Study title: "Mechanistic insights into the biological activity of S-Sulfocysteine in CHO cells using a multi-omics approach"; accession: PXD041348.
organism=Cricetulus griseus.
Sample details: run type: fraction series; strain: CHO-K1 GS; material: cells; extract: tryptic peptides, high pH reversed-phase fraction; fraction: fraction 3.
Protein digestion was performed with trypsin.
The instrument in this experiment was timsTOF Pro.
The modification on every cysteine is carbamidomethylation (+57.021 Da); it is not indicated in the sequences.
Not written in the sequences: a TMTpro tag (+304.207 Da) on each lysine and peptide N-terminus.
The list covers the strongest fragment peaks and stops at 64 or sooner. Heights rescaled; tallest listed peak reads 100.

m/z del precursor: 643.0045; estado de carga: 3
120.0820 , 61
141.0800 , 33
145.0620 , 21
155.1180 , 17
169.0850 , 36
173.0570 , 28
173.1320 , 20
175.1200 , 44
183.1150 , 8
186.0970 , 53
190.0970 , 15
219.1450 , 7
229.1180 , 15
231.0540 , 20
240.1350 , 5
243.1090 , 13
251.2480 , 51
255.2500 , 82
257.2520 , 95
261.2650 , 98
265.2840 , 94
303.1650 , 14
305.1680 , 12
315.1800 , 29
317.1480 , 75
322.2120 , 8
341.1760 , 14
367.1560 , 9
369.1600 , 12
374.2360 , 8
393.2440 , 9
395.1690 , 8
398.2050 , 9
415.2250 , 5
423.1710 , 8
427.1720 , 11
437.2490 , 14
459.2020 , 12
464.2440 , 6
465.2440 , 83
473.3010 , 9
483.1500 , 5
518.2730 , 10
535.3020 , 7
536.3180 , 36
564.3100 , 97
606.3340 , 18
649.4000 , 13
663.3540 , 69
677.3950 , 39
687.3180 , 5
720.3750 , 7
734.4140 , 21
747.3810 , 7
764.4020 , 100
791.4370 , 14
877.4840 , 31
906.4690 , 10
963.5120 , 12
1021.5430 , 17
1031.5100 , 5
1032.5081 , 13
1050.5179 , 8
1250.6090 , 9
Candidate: CVIGGDGSLTGANVFR (99%)
Mods: only the fixed ones | Chemical formula: C76[13C]7H136N22[15N]2O26S | Calculated monoisotopic mass: 1925.9954 Da | Cleavages seen: 12 of 15 | Residues whose order the peaks leave open: G7-S8, N13-F15
Fragment matches: y7 (764.4020), b2 (564.3100), b1 (465.2440), y6 (663.3540), Imm-F (120.0820), y1 (175.1200), b3 (677.3950), a2 (536.3180), y8 (877.4840), int. GD (173.0570), int. GS (145.0620), b4 (734.4140), y5 (606.3340), y10 (1021.5430), b5 (791.4370), a1 (437.2490), a3 (649.4000), int. GAN (243.1090), b8-H2O (1032.5081), y4-NH3 (518.2730), b6 (906.4690), y13 (1250.6090), b8 (1050.5179), y4 (535.3020), y7-NH3 (747.3810)